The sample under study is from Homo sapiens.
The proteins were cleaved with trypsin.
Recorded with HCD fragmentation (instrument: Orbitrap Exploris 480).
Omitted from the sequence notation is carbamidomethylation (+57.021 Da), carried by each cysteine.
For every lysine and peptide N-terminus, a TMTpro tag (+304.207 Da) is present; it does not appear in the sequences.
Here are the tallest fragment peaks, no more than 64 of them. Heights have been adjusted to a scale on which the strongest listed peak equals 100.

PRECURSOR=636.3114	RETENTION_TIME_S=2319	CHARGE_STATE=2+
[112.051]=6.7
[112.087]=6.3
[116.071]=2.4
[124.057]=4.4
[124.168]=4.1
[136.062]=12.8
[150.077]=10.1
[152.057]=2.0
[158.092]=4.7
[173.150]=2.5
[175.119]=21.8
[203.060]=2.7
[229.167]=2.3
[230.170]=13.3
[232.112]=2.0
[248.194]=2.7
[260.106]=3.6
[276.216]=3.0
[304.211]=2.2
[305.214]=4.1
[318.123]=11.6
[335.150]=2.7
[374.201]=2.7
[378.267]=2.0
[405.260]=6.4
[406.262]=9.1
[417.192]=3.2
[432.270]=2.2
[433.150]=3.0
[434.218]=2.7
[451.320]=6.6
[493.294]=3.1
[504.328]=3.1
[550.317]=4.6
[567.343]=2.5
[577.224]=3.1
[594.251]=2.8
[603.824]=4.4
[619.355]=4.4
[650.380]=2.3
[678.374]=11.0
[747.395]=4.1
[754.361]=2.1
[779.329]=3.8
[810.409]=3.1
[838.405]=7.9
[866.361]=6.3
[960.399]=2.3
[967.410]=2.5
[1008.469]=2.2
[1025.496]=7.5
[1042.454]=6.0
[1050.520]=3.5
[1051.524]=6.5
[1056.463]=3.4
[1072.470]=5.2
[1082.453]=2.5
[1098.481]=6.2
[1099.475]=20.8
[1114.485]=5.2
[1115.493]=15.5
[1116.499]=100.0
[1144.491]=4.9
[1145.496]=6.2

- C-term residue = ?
  Arginine (R).

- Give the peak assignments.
  175.119 (y1), 335.150 (y2), 434.218 (y3), 594.251 (y4), 779.329 (y6), 866.361 (y7), 406.262 (b1), 493.294 (b2), 550.317 (b3), 678.374 (b4), 838.405 (b5), 158.092 (y1-NH3), 318.123 (y2-NH3), 417.192 (y3-NH3), 577.224 (y4-NH3), 378.267 (a1), 650.380 (a4), 810.409 (a5), 433.150 (internal SGQC), 112.087 (immonium R-NH3), 305.214 (tag ion)

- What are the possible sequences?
  TSGQCVCR
Certainty: firm, 99%

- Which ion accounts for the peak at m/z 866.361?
  The peak at m/z 866.361 belongs to y7, i.e. the last 7 residues (SGQCVCR), charge 1+.

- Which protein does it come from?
  Laminin subunit alpha-1 (LAMA1, P25391), residues 1524 to 1531.

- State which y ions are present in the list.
  y1, y2, y3, y4, y6 and y7.